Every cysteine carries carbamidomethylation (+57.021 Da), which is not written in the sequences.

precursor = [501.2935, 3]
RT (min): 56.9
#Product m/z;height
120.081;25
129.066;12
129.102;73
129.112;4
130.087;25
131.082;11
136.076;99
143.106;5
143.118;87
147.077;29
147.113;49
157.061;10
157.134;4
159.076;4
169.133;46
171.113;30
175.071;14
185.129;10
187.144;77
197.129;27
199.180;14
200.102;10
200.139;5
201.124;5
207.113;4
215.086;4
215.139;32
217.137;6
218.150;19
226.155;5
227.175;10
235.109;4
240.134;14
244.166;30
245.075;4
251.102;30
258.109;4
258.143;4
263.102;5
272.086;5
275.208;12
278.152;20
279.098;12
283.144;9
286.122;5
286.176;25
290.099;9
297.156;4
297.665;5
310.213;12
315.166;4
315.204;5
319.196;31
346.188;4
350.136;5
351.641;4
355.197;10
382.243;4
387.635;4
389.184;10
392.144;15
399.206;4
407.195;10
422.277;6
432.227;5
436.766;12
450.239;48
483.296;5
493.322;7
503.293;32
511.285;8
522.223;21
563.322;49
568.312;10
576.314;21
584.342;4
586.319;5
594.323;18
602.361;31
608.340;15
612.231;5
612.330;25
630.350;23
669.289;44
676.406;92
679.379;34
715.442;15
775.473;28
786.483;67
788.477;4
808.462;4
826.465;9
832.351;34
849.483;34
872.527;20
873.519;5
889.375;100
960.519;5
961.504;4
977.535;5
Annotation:
- y(1) +K, 147.113
- y(2) +A, 218.150
- y(3) +T, 319.196
- y(4) +M, 450.239
- y(5) +I, 563.322
- y(6) +L, 676.406
- y(7) +V, 775.473
- y(8) +P, 872.527
- y(8)(2+), 436.766
- b(2) +EK, 258.143
- b(3) +G, 315.166
- b(6) +ITT, 630.350
- b(8) +PV, 826.465
- y(1)-H2O, 129.102
- y(1)-NH3, 130.087
- y(2)-H2O, 200.139
- y(2)-NH3, 201.124
- y(4)-H2O, 432.227
- b(2)-H2O, 240.134
- b(3)-H2O, 297.156
- b(5)-H2O, 511.285
- b(6)-H2O, 612.330
- b(7)-H2O(2+), 355.197
- b(8)-H2O, 808.462
- PVL internal, 310.213
Top candidate: EKGITTPVLIMTAK - 99%
Formula: C67H120N16O20S
Calculated monoisotopic mass: 1500.8586 Da
Precursor mass error: +0.1 ppm
Intensity explained: 30%
Backbone bonds with an ion: 10 of 13
Precursor neutral mass: 1500.859 Da
Looks chimeric with: SSDYAQGIADAFKK (3+), giving b(2) 175.071, y(2) 275.208, b(3) 290.099, y(3) 422.277, y(5) 608.340, y(6) 679.379, y(8) 849.483, y(9) 977.535

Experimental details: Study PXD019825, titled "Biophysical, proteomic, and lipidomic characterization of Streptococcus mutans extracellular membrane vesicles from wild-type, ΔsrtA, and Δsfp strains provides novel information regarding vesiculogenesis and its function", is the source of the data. The sample was obtained from Streptococcus mutans serotype C. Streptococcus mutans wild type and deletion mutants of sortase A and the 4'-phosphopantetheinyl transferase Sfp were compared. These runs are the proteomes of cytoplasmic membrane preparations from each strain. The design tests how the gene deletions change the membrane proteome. Proteins were cut into peptides with trypsin. Tandem mass spectra were obtained on Q Exactive HF.